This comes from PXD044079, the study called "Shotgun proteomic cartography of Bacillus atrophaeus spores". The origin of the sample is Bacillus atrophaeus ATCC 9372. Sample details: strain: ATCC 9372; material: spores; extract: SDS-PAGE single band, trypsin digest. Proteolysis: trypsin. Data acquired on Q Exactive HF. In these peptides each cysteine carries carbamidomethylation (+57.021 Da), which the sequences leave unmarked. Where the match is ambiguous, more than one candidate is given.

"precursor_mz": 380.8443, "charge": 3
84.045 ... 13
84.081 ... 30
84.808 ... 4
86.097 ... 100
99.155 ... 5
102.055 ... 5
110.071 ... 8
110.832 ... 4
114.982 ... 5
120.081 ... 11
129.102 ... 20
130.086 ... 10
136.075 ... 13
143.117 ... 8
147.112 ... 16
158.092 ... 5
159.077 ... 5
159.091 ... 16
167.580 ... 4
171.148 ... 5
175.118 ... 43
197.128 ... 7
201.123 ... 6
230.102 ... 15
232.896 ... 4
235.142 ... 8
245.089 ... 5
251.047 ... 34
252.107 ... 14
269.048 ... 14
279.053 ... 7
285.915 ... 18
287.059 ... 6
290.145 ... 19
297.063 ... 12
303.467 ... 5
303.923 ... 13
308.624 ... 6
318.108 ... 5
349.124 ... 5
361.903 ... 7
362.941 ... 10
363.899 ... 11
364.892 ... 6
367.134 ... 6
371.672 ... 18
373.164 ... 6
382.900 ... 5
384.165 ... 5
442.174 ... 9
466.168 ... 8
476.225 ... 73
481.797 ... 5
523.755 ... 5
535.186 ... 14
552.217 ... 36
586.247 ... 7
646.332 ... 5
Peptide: NHDQGLWDR (very strong, 99%)
Modified residues: none | Error: +0.2 ppm | Share of listed intensity explained: 48% | Bonds covered: 7 of 8 | Organism: Bacillus atrophaeus | Residues the ladder does not order: N1-H2
Assigned peaks:
imm. Q-NH3: 84.045
imm. L/I: 86.097
imm. H: 110.071
y1-NH3: 158.092
imm. W: 159.091
y1: 175.118
y3-NH3++: 230.102
b2: 252.107
y2: 290.145
b3-H2O: 349.124
b3: 367.134
y3: 476.225
b5-NH3: 535.186
b5: 552.217
y5: 646.332